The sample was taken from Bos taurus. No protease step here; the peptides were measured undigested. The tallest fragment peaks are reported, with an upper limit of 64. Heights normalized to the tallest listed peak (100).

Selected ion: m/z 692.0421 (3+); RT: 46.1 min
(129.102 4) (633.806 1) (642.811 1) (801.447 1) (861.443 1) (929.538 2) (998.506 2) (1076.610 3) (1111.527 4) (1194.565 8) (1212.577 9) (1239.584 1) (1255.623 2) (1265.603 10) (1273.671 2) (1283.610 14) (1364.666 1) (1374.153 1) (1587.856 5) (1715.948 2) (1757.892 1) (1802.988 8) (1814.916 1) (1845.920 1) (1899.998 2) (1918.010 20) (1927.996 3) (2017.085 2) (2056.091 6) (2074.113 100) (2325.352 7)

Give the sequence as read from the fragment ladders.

At charge 3+, a precursor m/z of 692.0421 gives a neutral mass of 2073.104 Da.

y series, C-terminal end first, starting from the mass of water plus a proton (19.018):
y? 801.447: +782.429 = a gap (residues unknown)
y? 929.538: +128.091 = K
y? 1076.610: +147.072 = F
y? 1587.856: +511.246 = a gap (residues unknown)
y? 1715.948: +128.092 = K
y? 1802.988: +87.040 = S
y? 1918.010: +115.022 = D
y? 2017.085: +99.075 = V
From the last y ion to the whole peptide (MH+): 57.03 = G

Reading from the N-terminal end, the b series starts at a proton (1.007):
b? 861.443: +860.436 = a gap (residues unknown)
b? 998.506: +137.063 = H
b? 1273.671: +275.165 = a gap that fits F + K (order open)
b? 1757.892: +484.221 = a gap (residues unknown)
b? 1814.916: +57.024 = G
b? 1927.996: +113.080 = L/I
Beyond the last b ion, up to the whole peptide (MH+, less water): 128.11 = K

Between the cleavages of b 861.443 and y 1587.856, by the precursor mass: 374.18 = a gap (residues unknown)

Putting the steps together: GVDSK{374.18}HFK{484.221}GLK. This is not a full sequence. Read L as L or I.

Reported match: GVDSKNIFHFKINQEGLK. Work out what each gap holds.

374.18 Da is NIF, whose residues add up to 374.195.
484.221 Da is INQE, whose residues add up to 484.228.
Whole peptide: calculated 2073.101 Da, measured 2073.104.

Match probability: 99%
Peak annotations: 129.102 is a2 | 801.447 is y7 | 861.443 is b8 | 929.538 is y8 | 998.506 is b9 | 1076.610 is y9 | 1273.671 is b11 | 1587.856 is y13 | 1715.948 is y14 | 1757.892 is b15 | 1802.988 is y15 | 1814.916 is b16 | 1899.998 is y16-H2O | 1918.010 is y16 | 1927.996 is b17 | 2017.085 is y17 | 2074.113 is precursor